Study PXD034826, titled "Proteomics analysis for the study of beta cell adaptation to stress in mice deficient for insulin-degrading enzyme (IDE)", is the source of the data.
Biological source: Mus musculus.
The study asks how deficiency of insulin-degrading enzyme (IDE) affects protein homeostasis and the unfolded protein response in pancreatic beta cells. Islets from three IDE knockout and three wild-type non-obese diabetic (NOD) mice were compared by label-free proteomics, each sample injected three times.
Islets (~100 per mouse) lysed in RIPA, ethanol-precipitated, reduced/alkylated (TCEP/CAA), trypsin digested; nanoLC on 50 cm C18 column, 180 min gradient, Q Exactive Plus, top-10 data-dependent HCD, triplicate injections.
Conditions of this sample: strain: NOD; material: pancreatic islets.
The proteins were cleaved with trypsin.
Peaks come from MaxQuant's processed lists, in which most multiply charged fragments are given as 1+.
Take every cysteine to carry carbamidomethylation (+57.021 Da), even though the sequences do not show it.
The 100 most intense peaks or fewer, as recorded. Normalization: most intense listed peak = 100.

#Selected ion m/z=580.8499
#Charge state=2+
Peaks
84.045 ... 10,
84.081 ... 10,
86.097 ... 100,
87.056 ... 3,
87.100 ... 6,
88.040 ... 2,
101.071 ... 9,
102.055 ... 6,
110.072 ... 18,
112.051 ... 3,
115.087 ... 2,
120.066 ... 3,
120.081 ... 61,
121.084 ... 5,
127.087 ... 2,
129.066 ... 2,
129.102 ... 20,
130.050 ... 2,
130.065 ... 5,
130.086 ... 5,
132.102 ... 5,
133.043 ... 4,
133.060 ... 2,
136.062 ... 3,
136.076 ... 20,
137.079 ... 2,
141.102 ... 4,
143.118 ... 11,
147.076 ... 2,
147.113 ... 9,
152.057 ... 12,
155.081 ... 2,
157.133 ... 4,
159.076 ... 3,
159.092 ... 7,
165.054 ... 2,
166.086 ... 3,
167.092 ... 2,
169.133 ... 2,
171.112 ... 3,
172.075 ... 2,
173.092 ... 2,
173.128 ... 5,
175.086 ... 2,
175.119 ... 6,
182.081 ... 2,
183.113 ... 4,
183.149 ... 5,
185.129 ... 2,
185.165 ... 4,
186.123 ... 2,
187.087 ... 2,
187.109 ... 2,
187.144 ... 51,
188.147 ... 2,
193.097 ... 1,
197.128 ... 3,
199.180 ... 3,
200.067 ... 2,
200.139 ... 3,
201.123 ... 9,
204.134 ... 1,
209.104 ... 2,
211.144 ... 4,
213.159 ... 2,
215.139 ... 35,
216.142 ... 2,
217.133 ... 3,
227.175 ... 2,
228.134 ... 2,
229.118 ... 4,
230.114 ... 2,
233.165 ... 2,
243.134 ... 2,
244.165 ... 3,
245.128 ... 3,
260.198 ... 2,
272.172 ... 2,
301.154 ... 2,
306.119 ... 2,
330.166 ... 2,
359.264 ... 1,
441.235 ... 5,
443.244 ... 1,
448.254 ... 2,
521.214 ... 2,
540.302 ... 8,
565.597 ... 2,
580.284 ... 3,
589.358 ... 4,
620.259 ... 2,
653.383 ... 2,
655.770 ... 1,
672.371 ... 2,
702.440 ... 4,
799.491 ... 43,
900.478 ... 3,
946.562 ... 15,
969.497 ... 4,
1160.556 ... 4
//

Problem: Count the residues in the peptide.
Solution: Residues: 10.

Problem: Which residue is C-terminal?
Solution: Lysine, written K.

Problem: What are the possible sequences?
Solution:
  TLFPLTEVIK, near certain, 99%

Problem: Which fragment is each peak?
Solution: 147.113: y1; 260.198: y2; 359.264: y3; 589.358: y5; 702.440: y6; 799.491: y7; 946.562: y8; 215.139: b2; 129.102: y1-H2O; 130.086: y1-NH3; 197.128: b2-H2O; 187.144: a2; 183.149: internal-PL-CO; 185.165: internal-VI-CO; 201.123: internal-EV-CO; 211.144: internal-PL; 213.159: internal-VI; 217.133: internal-FP-CO; 229.118: internal-EV; 245.128: internal-FP; 330.166: internal-TEV; 441.235: internal-PLTE; 540.302: internal-PLTEV; 653.383: internal-PLTEVI; 84.045: imm(E-H2O); 84.081: imm(K-NH3); 86.097: imm(L/I); 102.055: imm(E); 120.081: imm(F); 87.100: imm(L/I)+i; 121.084: imm(F)+i; 188.147: a2+i; 216.142: b2+i

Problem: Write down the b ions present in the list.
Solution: b2.